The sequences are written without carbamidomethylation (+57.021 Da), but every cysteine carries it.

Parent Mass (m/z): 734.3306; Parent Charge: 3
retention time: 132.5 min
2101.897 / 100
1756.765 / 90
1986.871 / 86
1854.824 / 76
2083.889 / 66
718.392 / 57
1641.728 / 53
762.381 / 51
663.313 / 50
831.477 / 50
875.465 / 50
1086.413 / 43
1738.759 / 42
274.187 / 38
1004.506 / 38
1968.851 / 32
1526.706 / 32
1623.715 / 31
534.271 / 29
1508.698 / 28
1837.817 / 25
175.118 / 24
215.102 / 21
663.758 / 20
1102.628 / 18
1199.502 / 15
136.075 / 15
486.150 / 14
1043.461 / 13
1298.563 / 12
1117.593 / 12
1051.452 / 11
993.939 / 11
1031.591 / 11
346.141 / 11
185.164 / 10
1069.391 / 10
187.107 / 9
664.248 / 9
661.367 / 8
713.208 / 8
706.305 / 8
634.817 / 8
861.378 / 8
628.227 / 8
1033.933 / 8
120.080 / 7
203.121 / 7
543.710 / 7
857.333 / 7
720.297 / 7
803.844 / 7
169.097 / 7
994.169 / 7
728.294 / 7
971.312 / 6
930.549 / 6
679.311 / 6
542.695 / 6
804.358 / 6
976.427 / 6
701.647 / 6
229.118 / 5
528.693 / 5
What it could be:
  VDMVDDEELLELVEMEVR + a potassium ion in place of a proton (+37.956 Da) (site open): 90%
Protein match: Elongation factor Tu (tuf, P64028) | Residues: 138-155 | Precursor neutral mass: 2199.970 Da
Peak annotations: 175.118 -> y1 +R, 274.187 -> y2 +V, 534.271 -> y4 +ME, 663.313 -> y5 +E, 762.381 -> y6 +V, 875.465 -> y7 +L, 1004.506 -> y8 +E, 1117.593 -> y9 +L, 1526.706 -> y12 +E[+37.9559]EL, 1641.728 -> y13 +D, 1756.765 -> y14 +D, 1986.871 -> y16 +MV, 993.939 -> y16²⁺, 2101.897 -> y17 +D, 1051.452 -> y17²⁺, 215.102 -> b2 +VD, 346.141 -> b3 +M, 971.312 -> b8, 1508.698 -> y12-H2O, 1623.715 -> y13-H2O, 1738.759 -> y14-H2O, 1837.817 -> y15-H2O, 1968.851 -> y16-H2O, 2083.889 -> y17-H2O, 187.107 -> a2, 229.118 -> internal-VE

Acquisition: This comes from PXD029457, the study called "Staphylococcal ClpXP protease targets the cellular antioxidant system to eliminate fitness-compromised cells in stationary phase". The sample under study is from Staphylococcus aureus. Proteolysis: trypsin. Acquisition instrument: Orbitrap Fusion Lumos.